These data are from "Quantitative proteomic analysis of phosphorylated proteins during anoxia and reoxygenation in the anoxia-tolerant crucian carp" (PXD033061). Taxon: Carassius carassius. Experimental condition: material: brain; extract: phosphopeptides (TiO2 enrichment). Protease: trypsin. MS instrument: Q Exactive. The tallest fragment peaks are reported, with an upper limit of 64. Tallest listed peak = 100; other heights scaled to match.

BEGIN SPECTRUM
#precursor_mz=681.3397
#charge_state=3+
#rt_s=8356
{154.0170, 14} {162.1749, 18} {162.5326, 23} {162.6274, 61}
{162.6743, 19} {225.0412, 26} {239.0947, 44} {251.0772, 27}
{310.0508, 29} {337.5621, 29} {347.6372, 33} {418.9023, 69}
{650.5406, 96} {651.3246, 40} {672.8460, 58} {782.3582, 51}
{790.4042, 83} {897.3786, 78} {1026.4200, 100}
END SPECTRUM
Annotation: y8 1026.42, b7 790.40, y7 897.38, y6 782.36, y5 651.32
Top hit: IKADYAQLLEDMQNSFR [probable, 90%]
Modified residues: none
Molecular formula: C89H140N24O29S
Backbone bonds with an ion: 5 of 16
From protein: H(+)-transporting two-sector ATPase (LOC113048919, A0A6P6K399)
Position in protein: 597-613
Observed mass: 2040.997 Da
Order not fixed by the main ion series: I1-Q7, Q13-R17